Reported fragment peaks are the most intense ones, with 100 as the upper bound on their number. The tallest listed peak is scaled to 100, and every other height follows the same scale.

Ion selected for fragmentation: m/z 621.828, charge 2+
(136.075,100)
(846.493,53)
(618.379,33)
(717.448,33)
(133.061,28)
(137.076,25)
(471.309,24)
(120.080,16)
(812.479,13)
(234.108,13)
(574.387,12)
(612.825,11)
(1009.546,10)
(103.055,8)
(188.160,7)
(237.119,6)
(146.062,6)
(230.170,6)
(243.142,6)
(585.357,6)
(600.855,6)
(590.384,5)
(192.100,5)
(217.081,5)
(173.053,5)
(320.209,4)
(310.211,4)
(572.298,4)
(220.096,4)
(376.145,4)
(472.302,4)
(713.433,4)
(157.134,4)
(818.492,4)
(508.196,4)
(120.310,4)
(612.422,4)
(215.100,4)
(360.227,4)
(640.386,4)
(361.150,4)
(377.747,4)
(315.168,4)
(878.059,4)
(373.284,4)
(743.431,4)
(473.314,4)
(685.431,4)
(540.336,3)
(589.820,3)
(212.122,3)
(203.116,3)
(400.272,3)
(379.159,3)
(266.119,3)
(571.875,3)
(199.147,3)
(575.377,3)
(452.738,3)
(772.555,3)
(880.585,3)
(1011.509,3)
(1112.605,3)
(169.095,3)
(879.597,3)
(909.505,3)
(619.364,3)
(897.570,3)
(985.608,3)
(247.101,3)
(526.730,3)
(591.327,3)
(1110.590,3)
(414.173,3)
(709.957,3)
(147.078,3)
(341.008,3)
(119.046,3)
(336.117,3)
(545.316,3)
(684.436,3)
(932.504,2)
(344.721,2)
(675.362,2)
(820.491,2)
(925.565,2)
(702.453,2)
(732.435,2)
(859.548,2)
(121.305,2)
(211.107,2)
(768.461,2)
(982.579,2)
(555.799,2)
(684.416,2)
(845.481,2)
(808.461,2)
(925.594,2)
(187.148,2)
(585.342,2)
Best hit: (+229.16)-GLAFVEYTN
Probability: 99%
Mods: a TMT 6/10/11-plex tag on the N-terminus | Molecular formula: C55[13C]4H88N11[15N]O17 | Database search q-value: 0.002 | Observed mass: 1241.641 Da
Ion assignments:
- Imm-F, 120.080
- y1, 133.061
- Imm-Y, 136.075
- Imm-Y isotope, 137.076
- y2-NH3, 217.081
- tag ion, 230.170
- y2, 234.108
- y3-H2O, 379.159
- b2, 400.272
- b3, 471.309
- y4-H2O, 508.196
- a4, 590.384
- prec-H2O 2+, 612.825
- b4, 618.379
- b5, 717.448
- a6, 818.492
- b6, 846.493
- b7, 1009.546
- b8, 1110.590

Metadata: The sample: organism: Haematococcus pluvialis; material: extracellular vesicles from culture medium; treatment: high light (350 µmol/m2/s) and sodium acetate (45 mM) stress; extract: exosome protein extraction kit, tryptic peptides; method: TMT labelling, HPLC fractionation, LC-MS/MS. The proteins were cleaved with trypsin.